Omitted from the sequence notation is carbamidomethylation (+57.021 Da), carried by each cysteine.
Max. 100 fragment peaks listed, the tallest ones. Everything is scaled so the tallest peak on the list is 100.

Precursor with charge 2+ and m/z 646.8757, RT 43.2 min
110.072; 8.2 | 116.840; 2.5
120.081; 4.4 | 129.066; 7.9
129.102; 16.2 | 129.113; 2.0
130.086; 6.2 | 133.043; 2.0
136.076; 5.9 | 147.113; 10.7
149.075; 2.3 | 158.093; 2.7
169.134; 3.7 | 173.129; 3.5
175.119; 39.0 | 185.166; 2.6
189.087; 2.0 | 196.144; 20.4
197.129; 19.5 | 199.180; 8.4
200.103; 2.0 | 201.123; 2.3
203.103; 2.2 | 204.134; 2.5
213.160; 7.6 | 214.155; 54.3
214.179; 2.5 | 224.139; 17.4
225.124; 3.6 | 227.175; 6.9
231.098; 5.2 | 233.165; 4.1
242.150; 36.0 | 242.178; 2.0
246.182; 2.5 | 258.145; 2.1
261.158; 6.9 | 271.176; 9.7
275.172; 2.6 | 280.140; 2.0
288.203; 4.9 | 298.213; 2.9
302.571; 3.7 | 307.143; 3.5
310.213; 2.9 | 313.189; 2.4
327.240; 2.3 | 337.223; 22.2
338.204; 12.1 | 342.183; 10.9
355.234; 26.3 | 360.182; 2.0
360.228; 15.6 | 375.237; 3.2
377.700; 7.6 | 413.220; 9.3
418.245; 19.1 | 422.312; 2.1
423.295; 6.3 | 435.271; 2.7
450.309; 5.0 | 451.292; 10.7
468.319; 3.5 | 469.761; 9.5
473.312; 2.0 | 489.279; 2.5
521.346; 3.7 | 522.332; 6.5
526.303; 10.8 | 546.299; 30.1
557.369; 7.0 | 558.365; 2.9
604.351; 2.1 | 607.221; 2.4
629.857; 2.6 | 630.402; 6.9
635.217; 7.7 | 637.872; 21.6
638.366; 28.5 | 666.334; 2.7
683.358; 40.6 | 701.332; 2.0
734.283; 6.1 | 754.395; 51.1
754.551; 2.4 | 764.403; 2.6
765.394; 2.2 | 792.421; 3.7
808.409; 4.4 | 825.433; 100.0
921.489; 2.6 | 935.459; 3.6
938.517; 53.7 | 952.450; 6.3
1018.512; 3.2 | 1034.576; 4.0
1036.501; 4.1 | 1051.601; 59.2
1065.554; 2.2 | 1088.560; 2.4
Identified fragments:
175.119,y1 +R
288.203,y2 +L
375.237,y3 +S
489.279,y4 +N
546.299,y5 +G
683.358,y6 +H
342.183,y6^2+
754.395,y7 +A
377.700,y7^2+
825.433,y8 +A
413.220,y8^2+
938.517,y9 +I
469.761,y9^2+
1051.601,y10 +L
526.303,y10^2+
242.150,b2 +QI
355.234,b3 +L
468.319,b4 +I
158.093,y1-NH3
271.176,y2-NH3
666.334,y6-NH3
808.409,y8-NH3
921.489,y9-NH3
1034.576,y10-NH3
224.139,b2-H2O
225.124,b2-NH3
337.223,b3-H2O
338.204,b3-NH3
450.309,b4-H2O
451.292,b4-NH3
521.346,b5-H2O
522.332,b5-NH3
214.155,a2
327.240,a3
637.872,precursor-H2O^2+
638.366,precursor-NH3^2+
173.129,int(SL-CO)
199.180,int(IL-CO)
201.123,int(SL)
227.175,int(IL)
280.140,int(AAH)
298.213,int(LIA)
110.072,immonium H
129.113,immonium R
Possible sequences: {"QILIAAHGNSLR": "99%"}
Molecular formula: C56H97N19O16 | Mass error: +0.6 ppm | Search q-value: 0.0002 | From protein: Phosphoglycerate mutase (GEV33_006672, A0A8J6HLC7) | Protein positions: 181-192 | Observed mass: 1291.737 Da

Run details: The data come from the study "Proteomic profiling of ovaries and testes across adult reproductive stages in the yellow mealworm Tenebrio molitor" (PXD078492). The specimen is from Tenebrio molitor. Cleavage enzyme: trypsin. Note that the data were acquired on Q Exactive HF with HCD fragmentation.